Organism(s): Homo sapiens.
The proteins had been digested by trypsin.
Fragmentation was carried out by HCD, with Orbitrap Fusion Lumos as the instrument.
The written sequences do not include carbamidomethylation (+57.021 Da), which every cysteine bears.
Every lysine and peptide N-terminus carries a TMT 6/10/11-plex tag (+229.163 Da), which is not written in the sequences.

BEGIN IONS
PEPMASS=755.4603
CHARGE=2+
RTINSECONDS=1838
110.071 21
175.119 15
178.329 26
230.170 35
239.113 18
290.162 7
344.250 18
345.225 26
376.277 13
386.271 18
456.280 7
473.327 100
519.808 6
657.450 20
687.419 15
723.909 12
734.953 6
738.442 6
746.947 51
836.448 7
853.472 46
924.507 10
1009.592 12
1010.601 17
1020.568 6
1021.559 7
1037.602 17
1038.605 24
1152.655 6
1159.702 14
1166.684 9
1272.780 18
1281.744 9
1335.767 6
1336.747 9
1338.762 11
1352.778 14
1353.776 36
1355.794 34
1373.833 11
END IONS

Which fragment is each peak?
mz,ion
376.277,y1 +K
473.327,y2 +P
657.450,y4 +AI
386.271,b1 +R
738.442,b5
853.472,b6 +D
924.507,b7 +A
1037.602,b8 +I
456.280,b2-NH3
836.448,b6-NH3
1020.568,b8-NH3
1009.592,a8
746.947,p-NH3^2
230.170,cleaved tag

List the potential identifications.
* RSPPADAIPK: 99%